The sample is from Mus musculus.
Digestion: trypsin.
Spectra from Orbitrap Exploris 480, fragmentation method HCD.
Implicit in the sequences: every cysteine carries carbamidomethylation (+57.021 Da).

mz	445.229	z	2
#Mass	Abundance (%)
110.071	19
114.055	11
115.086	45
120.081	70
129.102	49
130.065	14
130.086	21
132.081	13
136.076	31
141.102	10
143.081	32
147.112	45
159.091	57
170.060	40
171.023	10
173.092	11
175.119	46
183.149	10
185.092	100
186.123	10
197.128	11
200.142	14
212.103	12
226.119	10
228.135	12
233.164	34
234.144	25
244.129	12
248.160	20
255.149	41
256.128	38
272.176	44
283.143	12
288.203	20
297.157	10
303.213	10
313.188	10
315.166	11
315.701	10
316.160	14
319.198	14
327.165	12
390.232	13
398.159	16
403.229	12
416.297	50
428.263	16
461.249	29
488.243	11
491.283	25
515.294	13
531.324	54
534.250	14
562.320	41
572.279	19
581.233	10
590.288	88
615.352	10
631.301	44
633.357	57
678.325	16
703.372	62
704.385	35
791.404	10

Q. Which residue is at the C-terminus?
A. That is arginine (R).

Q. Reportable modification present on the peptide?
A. No, none to report.

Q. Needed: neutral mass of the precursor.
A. With 1.00728 as the proton mass, (m/z − 1.00728) × 2 = 888.443 Da.

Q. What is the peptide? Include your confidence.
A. WLEQASR 99%

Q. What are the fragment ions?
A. {"175.119": "y1", "461.249": "y4", "590.288": "y5", "703.372": "y6", "316.160": "y3-NH3", "572.279": "y5-H2O", "272.176": "a2", "159.091": "imm. W"}

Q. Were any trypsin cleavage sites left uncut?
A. No missed cleavages.

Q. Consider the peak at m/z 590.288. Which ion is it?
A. For m/z 590.288, the assignment is y5: the last 5 residues (EQASR), charge 1+.

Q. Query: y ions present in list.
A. y1, y4, y5 and y6.